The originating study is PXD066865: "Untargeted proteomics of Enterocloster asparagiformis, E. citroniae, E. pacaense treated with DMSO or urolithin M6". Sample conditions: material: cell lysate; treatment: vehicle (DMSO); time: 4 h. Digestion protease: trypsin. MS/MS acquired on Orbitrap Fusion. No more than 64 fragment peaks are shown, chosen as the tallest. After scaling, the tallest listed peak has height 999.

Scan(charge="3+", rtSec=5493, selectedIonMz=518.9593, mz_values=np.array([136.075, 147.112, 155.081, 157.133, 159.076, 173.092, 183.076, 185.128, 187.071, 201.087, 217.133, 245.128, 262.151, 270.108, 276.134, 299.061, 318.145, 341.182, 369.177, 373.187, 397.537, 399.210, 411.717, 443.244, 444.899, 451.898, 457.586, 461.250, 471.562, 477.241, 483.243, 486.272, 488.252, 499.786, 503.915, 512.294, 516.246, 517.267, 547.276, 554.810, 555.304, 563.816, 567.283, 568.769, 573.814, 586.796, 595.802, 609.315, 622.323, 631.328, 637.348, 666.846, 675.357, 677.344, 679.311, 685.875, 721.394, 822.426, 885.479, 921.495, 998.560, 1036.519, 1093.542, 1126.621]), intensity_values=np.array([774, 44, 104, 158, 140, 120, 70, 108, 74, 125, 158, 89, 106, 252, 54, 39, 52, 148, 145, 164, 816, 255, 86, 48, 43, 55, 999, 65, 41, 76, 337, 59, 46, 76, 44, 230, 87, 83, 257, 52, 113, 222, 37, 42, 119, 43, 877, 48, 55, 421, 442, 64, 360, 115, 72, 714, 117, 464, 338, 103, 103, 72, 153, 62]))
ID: IAPFQLPIRENEK 99%
Bonds covered: 7 of 12 | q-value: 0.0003 | Measured neutral mass: 1553.856 Da
Peaks accounted for:
- y1, 147.112
- a2, 157.133
- b2, 185.128
- PFQ internal, 373.187
- y7(2+), 443.244
- y11(3+), 457.586
- PFQL internal, 486.272
- y8(2+), 499.786
- y9-H2O(2+), 554.810
- y9-NH3(2+), 555.304
- y9(2+), 563.816
- y10(2+), 637.348
- y11(2+), 685.875
- y12(2+), 721.394
- y7, 885.479
- y8, 998.560
- y9, 1126.621